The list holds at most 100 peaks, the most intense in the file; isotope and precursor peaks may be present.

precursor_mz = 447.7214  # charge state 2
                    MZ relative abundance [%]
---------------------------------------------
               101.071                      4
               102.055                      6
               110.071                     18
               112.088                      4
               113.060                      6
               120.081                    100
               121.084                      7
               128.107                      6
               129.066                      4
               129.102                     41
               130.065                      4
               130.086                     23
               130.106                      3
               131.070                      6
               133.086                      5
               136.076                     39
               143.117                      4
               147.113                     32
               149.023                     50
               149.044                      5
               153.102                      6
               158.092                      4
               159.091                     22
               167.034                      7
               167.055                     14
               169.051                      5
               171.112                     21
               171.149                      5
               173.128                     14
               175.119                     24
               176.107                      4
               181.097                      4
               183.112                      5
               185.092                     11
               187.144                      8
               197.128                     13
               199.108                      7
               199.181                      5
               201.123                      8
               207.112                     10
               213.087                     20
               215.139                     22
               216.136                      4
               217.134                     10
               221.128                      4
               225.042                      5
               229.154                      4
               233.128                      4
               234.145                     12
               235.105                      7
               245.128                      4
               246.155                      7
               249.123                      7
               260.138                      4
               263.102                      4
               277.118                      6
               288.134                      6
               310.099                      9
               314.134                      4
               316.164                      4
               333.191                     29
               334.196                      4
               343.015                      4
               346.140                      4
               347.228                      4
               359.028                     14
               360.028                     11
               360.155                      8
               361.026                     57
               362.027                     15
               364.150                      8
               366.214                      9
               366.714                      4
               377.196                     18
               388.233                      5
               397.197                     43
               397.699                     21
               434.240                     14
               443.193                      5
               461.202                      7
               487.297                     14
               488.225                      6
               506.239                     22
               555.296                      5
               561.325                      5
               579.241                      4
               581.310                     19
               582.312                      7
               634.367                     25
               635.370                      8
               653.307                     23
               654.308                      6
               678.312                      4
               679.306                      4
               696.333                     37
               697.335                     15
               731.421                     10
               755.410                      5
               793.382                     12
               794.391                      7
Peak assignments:
y1: 147.113
y2: 333.191
y3: 434.240
y4: 581.310
y5: 696.333
y6: 793.382
y6++: 397.197
b2: 199.108
b3: 314.134
b4: 461.202
y1-H2O: 129.102
y1-NH3: 130.086
y2-NH3: 316.164
y5-NH3: 679.306
b2-H2O: 181.097
b4-H2O: 443.193
a2: 171.112
internal DFT-H2O: 346.140
internal PDF: 360.155
internal DFT: 364.150
imm(F): 120.081
imm(W): 159.091
imm(F) M+1: 121.084
y1-H2O M+1: 130.106
y2 M+1: 334.196
y6++ M+1: 397.699
y4 M+1: 582.312
y5 M+1: 697.335
y6 M+1: 794.391
Interpretation: TPDFTWK
Confidence: very high, 99%
Also possible: none close
Monoisotopic mass: 893.4283 Da | Intensity explained: 42% | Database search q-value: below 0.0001 | Residues whose order the peaks leave open: none

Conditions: Species sampled: Drosophila melanogaster. Digestion protease: trypsin. Fragmentation by HCD; spectra measured on Q Exactive.